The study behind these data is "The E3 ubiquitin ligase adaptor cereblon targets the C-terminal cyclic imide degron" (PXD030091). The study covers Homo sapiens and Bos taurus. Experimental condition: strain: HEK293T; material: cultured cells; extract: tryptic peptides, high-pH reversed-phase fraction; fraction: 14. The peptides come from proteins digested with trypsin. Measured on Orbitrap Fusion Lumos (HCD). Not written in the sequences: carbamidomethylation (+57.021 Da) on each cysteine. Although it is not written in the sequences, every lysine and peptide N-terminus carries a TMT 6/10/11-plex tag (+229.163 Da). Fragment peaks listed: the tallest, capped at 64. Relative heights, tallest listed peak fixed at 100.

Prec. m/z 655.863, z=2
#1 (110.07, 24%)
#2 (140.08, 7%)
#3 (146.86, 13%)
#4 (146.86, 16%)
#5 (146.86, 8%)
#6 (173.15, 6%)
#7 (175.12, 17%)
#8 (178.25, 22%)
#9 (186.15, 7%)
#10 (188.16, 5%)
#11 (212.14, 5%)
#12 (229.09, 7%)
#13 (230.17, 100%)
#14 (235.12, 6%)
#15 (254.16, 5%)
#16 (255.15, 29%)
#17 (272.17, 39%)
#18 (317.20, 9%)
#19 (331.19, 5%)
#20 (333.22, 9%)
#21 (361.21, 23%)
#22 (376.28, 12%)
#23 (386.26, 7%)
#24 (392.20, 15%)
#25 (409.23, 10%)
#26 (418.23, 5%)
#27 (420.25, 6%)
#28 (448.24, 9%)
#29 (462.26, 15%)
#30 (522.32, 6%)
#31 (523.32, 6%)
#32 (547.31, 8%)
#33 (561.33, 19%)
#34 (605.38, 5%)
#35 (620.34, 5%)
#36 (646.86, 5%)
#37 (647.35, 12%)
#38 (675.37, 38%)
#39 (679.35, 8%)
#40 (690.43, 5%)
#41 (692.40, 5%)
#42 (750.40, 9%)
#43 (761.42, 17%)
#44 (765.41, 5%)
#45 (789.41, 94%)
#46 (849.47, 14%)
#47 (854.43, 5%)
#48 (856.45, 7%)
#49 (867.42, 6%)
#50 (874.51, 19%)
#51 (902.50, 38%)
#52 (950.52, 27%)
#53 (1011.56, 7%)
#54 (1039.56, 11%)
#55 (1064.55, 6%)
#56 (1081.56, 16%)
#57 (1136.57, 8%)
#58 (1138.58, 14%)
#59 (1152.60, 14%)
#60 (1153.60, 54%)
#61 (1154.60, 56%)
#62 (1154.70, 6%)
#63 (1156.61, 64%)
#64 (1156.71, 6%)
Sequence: MTVNNLHPR, probability 0.99
Modified residues: only the fixed ones
Elemental formula: C53[13C]4H96N17[15N]O15S
Bond coverage: 8 of 8
Measured neutral mass: 1309.711 Da
Peaks accounted for:
#1 (110.07, 24%) = immonium H
#2 (140.08, 7%) = unknown
#3 (146.86, 13%) = unknown
#4 (146.86, 16%) = unknown
#5 (146.86, 8%) = unknown
#6 (173.15, 6%) = unknown
#7 (175.12, 17%) = y1
#8 (178.25, 22%) = unknown
#9 (186.15, 7%) = unknown
#10 (188.16, 5%) = unknown
#11 (212.14, 5%) = unknown
#12 (229.09, 7%) = NN internal
#13 (230.17, 100%) = intact tag
#14 (235.12, 6%) = HP internal
#15 (254.16, 5%) = y2-H2O
#16 (255.15, 29%) = y2-NH3
#17 (272.17, 39%) = y2
#18 (317.20, 9%) = unknown
#19 (331.19, 5%) = unknown
#20 (333.22, 9%) = a1
#21 (361.21, 23%) = b1
#22 (376.28, 12%) = unknown
#23 (386.26, 7%) = unknown
#24 (392.20, 15%) = y3-NH3
#25 (409.23, 10%) = y3
#26 (418.23, 5%) = unknown
#27 (420.25, 6%) = unknown
#28 (448.24, 9%) = unknown
#29 (462.26, 15%) = b2
#30 (522.32, 6%) = y4
#31 (523.32, 6%) = unknown
#32 (547.31, 8%) = unknown
#33 (561.33, 19%) = b3
#34 (605.38, 5%) = unknown
#35 (620.34, 5%) = unknown
#36 (646.86, 5%) = precursor-H2O^2
#37 (647.35, 12%) = precursor-NH3^2
#38 (675.37, 38%) = b4
#39 (679.35, 8%) = unknown
#40 (690.43, 5%) = unknown
#41 (692.40, 5%) = unknown
#42 (750.40, 9%) = y6
#43 (761.42, 17%) = a5
#44 (765.41, 5%) = unknown
#45 (789.41, 94%) = b5
#46 (849.47, 14%) = y7
#47 (854.43, 5%) = unknown
#48 (856.45, 7%) = unknown
#49 (867.42, 6%) = unknown
#50 (874.51, 19%) = a6
#51 (902.50, 38%) = b6
#52 (950.52, 27%) = y8
#53 (1011.56, 7%) = a7
#54 (1039.56, 11%) = b7
#55 (1064.55, 6%) = unknown
#56 (1081.56, 16%) = unknown
#57 (1136.57, 8%) = unknown
#58 (1138.58, 14%) = unknown
#59 (1152.60, 14%) = unknown
#60 (1153.60, 54%) = unknown
#61 (1154.60, 56%) = unknown
#62 (1154.70, 6%) = unknown
#63 (1156.61, 64%) = unknown
#64 (1156.71, 6%) = unknown